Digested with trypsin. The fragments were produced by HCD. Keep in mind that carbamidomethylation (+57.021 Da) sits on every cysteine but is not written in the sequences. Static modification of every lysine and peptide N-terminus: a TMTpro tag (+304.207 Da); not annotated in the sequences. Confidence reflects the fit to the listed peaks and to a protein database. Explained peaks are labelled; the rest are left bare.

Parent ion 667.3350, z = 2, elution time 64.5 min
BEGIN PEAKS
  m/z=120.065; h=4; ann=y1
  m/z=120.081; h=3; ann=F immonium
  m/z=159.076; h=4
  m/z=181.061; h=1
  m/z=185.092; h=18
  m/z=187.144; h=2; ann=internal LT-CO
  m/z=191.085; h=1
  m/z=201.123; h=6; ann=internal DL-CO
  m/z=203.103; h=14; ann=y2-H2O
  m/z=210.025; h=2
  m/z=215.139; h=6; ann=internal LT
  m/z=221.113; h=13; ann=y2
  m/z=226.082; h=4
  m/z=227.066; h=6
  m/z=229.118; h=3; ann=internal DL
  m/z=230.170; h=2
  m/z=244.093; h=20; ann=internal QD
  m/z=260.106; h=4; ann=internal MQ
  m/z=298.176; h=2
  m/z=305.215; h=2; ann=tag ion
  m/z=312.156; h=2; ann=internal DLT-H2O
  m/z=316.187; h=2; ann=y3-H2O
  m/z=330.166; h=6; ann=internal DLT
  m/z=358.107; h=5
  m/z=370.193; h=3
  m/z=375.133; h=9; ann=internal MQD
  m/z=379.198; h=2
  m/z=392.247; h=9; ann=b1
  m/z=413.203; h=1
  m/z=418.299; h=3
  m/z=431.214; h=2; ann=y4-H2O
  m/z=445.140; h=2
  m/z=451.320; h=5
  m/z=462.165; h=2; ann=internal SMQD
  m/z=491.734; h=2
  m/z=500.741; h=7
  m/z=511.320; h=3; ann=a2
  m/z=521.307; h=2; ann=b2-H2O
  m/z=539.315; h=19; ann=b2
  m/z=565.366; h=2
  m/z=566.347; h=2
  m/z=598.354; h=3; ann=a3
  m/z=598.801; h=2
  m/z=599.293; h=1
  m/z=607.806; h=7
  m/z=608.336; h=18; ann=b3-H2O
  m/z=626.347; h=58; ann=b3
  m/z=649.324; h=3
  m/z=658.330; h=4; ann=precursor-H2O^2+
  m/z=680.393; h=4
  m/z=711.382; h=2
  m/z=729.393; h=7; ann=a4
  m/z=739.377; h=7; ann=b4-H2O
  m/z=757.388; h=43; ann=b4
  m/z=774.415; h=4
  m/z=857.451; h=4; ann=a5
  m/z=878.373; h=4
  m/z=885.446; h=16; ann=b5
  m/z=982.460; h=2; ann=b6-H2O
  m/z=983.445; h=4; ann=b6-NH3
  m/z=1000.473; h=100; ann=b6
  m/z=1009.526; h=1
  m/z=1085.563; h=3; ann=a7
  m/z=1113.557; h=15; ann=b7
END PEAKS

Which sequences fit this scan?
SFSMQDLTT [confident, 99%]